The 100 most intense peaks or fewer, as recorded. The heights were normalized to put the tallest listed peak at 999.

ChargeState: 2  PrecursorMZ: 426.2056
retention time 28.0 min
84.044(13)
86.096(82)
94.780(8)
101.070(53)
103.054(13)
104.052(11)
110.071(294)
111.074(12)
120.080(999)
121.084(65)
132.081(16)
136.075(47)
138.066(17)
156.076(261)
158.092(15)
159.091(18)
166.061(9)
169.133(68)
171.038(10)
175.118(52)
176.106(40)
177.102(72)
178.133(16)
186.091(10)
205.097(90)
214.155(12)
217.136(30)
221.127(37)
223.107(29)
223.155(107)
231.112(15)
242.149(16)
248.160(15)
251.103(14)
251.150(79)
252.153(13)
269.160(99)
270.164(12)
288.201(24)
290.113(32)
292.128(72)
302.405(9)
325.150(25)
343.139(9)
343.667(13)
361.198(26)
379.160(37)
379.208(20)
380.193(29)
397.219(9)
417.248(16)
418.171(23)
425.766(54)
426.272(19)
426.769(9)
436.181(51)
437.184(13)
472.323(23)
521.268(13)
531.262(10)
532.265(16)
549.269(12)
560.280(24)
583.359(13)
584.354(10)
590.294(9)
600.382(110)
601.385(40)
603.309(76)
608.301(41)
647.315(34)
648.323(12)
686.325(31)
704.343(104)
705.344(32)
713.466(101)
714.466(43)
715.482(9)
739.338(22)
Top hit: FGSYQIH
Estimated probability: 95%
Modified residues: none
Intensity explained: 65%
Backbone bonds with an ion: 5 of 6
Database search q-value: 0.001
Neutral mass: 850.397 Da
Termini: one end was not made by the enzyme
Order taken from the database: F1-G2
Marked peaks:
  156.08 y1
  269.16 y2
  397.22 y3
  560.28 y4
  647.32 y5
  205.10 b2
  292.13 b3
  138.07 y1-18
  251.15 y2-18
  379.21 y3-18
  380.19 y3-17
  686.33 y6-18
  343.67 y6-18^2
  177.10 a2
  214.16 internal-QI-28
  223.11 internal-SY-28
  242.15 internal-QI
  251.10 internal-SY
  379.16 internal-SYQ
  436.18 internal-GSYQ
  84.04 imm Q-17
  86.10 imm L/I
  101.07 imm Q
  110.07 imm H
  120.08 imm F
  136.08 imm Y
  111.07 imm H iso1
  121.08 imm F iso1
  252.15 y2-18 iso1
  270.16 y2 iso1
  437.18 internal-GSYQ iso1
  648.32 y5 iso1

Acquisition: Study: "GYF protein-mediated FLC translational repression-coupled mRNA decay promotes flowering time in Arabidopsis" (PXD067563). Sample: Arabidopsis thaliana. Experimental condition: material: seedlings; time: 1 week old; genotype: wild type; treatment: GFP-Trap pull-down; extract: GFP-Trap immunoprecipitate, on-bead digest. Enzymatic digestion was performed using trypsin. Instrument = Orbitrap Eclipse; fragmentation = HCD.